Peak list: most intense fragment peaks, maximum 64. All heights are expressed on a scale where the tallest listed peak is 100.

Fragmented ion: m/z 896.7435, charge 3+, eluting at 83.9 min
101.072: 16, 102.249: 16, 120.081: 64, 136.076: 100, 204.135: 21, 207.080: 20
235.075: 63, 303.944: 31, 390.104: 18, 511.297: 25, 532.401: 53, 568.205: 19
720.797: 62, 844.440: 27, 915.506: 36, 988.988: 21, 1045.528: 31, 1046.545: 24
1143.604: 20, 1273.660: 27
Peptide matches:
* M(ox)SFGEIEEDAYQEDLGFSLGHLGK: 90%
PTMs: oxidation on M1
Elemental formula: C118H174N28O42S
Share of listed intensity explained: 55%
Backbone bonds with an ion: 6 of 23
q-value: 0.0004
From protein: U4/U6 small nuclear ribonucleoprotein Prp31 (Prpf31, Q8CCF0)
Organism: Mus musculus
Measured neutral mass: 2687.209 Da
Order not fixed by the main ion series: M1-S2, F3-E5, I6-E13, D14-L15, G16-L19, G20-L22, G23-K24
Explained peaks:
101.072: 16 immonium Q, 102.249: 16 unknown, 120.081: 64 immonium F, 136.076: 100 immonium Y, 204.135: 21 y2, 207.080: 20 a2
235.075: 63 b2, 303.944: 31 unknown, 390.104: 18 unknown, 511.297: 25 y5, 532.401: 53 unknown, 568.205: 19 b5
720.797: 62 unknown, 844.440: 27 unknown, 915.506: 36 y9, 988.988: 21 unknown, 1045.528: 31 unknown, 1046.545: 24 unknown
1143.604: 20 y11, 1273.660: 27 unknown

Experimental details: Species: Mus musculus. Recorded for this sample: strain: mHippoE-2; material: hippocampal cell line lysate; extract: RNA pulldown, streptavidin-agarose, biotin elution. Enzyme: trypsin. Instrument | Q Exactive HF.